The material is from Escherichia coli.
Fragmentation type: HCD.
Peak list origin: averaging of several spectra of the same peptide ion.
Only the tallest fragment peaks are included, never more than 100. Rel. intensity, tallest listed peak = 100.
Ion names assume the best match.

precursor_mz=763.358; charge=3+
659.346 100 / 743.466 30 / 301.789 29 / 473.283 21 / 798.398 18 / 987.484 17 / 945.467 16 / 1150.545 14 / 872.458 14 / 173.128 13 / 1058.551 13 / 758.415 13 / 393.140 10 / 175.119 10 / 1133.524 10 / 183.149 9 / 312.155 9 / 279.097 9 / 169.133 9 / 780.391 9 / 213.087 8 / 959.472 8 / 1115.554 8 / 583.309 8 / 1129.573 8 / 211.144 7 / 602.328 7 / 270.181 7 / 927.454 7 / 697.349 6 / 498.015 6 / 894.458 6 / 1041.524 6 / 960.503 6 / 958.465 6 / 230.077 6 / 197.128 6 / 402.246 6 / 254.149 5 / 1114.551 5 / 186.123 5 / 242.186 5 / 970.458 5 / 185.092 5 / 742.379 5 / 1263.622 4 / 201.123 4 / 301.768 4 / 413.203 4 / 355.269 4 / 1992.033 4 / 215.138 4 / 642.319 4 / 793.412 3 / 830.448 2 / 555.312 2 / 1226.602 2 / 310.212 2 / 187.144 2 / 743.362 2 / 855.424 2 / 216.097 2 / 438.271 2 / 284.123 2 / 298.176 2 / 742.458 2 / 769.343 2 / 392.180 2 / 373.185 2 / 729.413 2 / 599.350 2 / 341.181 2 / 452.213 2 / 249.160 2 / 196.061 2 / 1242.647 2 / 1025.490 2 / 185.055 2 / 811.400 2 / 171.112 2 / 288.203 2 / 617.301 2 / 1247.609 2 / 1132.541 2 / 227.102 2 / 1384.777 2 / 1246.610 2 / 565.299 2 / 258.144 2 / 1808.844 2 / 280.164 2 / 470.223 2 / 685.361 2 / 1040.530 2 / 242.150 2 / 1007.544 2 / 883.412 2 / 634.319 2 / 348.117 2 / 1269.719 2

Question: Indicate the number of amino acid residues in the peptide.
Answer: Residues: 20.

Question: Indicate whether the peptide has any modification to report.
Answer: Yes, the peptide is modified: phosphorylation on T8.

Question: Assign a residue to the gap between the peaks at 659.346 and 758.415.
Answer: A gap of 99.069 fits valine (V), residue mass 99.068.

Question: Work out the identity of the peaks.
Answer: 169.133 (internal PV-CO), 171.112 (internal GL), 173.128 (internal VT-CO), 175.119 (y1), 185.092 (a2), 197.128 (internal PV), 201.123 (internal VT), 213.087 (b2), 230.077 (internal DN), 258.144 (internal VTG), 279.097 (internal YD), 280.164 (internal PVT-H2O), 288.203 (y2), 298.176 (internal PVT), 312.155 (b3), 392.180 (internal IYD), 393.140 (internal YDN), 402.246 (y3), 413.203 (b4), 452.213 (b5-H2O), 470.223 (b5), 473.283 (y4), 555.312 (a6), 565.299 (b6-H2O), 583.309 (b6), 602.328 (y5), 642.319 (y6-NH3), 659.346 (y6), 697.349 (b7), 758.415 (y7), 780.391 (b8-H3PO4), 855.424 (y8-NH3), 872.458 (y8), 927.454 (b9-H3PO4), 970.458 (y9-NH3), 987.484 (y9), 1040.530 (b10-H3PO4), 1132.541 (y10-H2O), 1133.524 (y10-NH3), 1150.545 (y10), 1246.610 (y11-NH3), 1247.609 (y11-NH3 isotope), 1263.622 (y11)

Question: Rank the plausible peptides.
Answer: DPVTGLNT[Phospho]FIYDNVGEANIR (85%); DPVTGLNTFIY[Phospho]DNVGEANIR (15%)
These differ only in where the modification sits.

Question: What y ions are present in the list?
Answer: y1, y2, y3, y4, y5, y6, y7, y8, y9, y10 and y11.

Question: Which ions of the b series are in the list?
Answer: b2, b3, b4, b5, b6 and b7.